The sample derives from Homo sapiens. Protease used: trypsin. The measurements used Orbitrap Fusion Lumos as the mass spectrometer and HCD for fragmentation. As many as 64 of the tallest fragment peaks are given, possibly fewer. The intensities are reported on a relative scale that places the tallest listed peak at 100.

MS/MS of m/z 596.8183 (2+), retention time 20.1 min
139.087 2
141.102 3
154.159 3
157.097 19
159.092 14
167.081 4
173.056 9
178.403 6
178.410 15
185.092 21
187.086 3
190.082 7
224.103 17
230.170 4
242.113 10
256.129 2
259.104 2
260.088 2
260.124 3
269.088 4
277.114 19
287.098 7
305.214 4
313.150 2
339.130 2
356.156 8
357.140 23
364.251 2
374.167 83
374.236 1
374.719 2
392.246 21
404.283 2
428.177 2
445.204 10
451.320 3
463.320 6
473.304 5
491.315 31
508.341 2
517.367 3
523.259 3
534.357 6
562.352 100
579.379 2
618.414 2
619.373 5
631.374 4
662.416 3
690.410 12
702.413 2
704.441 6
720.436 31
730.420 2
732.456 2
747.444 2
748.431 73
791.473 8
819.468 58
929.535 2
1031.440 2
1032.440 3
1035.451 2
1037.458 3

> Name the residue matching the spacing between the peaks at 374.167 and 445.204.
The spacing of 71.037 matches alanine (A), whose residue mass is 71.037.

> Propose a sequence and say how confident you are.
{"(tmtpro)-SVAWAPSGN": "almost certain"}

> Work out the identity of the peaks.
int PS-CO = 157.097, Imm-W = 159.092, int PS-H2O = 167.081, y2-NH3 = 173.056, int PS = 185.092, y2 = 190.082, int PSG-H2O = 224.103, int PSG = 242.113, int APS = 256.129, y3-H2O = 259.104, y3-NH3 = 260.088, y3 = 277.114, intact tag = 305.214, int APSG = 313.150, y4-H2O = 356.156, y4-NH3 = 357.140, a1 = 364.251, y4 = 374.167, b1 = 392.246, y5-NH3 = 428.177, y5 = 445.204, a2 = 463.320, b2-H2O = 473.304, b2 = 491.315, a3 = 534.357, b3 = 562.352, a4 = 720.436, b4-H2O = 730.420, b4 = 748.431, a5 = 791.473, b5 = 819.468